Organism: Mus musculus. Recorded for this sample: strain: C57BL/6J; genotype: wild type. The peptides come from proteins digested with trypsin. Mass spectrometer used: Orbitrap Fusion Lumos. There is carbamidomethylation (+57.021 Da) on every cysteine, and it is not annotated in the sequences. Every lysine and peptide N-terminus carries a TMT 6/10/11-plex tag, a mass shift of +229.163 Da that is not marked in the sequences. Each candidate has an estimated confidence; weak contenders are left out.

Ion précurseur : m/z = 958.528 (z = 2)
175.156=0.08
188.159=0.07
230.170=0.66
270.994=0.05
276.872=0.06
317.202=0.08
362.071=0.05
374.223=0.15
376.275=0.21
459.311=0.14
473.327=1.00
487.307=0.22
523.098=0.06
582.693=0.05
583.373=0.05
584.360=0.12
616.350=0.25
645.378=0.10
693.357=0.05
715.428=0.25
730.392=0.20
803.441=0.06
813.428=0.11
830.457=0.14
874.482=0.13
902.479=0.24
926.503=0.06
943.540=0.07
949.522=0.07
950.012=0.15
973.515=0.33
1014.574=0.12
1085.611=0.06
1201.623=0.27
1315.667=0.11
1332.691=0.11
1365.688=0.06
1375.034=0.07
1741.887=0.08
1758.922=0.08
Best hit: SGLENTAALDNQPK [99%]
Intensity explained: 82% | Cleavages seen: 13 of 13 | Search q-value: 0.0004 | From protein: Melanoma inhibitory activity protein 2 (Mia2, Q91ZV0) | Protein positions: 892-905 | Precursor neutral mass: 1915.041 Da | Order not shown by the fragments: none
Labelled peaks: tag ion (230.17) | b1+ (317.20) | b2+ (374.22) | y1+ (376.28) | a3+ (459.31) | y2+ (473.33) | b3+ (487.31) | y3-H2O+ (583.37) | y3-NH3+ (584.36) | b4+ (616.35) | y4+ (715.43) | b5+ (730.39) | b6-H2O+ (813.43) | y5+ (830.46) | a7+ (874.48) | b7+ (902.48) | y6+ (943.54) | p-H2O++ (949.52) | p-NH3++ (950.01) | b8+ (973.52) | y7+ (1014.57) | y8+ (1085.61) | b10+ (1201.62) | b11+ (1315.67)